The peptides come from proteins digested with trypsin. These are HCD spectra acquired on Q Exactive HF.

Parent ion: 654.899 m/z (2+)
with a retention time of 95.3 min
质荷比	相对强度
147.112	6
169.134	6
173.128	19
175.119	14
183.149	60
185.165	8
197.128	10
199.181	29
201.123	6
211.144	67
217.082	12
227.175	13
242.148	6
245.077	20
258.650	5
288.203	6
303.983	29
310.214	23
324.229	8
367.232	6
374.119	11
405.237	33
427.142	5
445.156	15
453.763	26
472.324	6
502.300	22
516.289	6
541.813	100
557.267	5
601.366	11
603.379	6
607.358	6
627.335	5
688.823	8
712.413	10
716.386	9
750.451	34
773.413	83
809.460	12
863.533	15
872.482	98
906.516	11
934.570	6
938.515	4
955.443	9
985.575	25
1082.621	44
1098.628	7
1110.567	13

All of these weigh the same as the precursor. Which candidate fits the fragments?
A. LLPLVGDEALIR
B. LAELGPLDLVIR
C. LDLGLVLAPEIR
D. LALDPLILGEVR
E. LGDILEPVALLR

LLPLVGDEALIR, listed as A. A count of matched b and y ions gives 12 for A, 2 for B, 2 for C, 1 for D and 3 for E.

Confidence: confident
Annotation:
| m/z | ion |
|---|---|
| 541.81 | y10++ |
| 872.48 | y8 |
| 773.41 | y7 |
| 211.14 | int(LP) |
| 183.15 | int(LP-CO) |
| 1082.62 | y10 |
| 199.18 | a2 |
| 985.58 | y9 |
| 310.21 | int(PLV) |
| 175.12 | y1 |
| 227.18 | b2 |
| 601.37 | y5 |
| 716.39 | y6 |
| 324.23 | b3 |
| 288.20 | y2 |
| 472.32 | y4 |
| 367.23 | int(PLVG) |
Looks chimeric with: DEEAIFTTLIR (2+, m/z 654.35): b2 245.08, b3 374.12, b4 445.16, y5 603.38, y6 750.45, y7 863.53, y8 934.57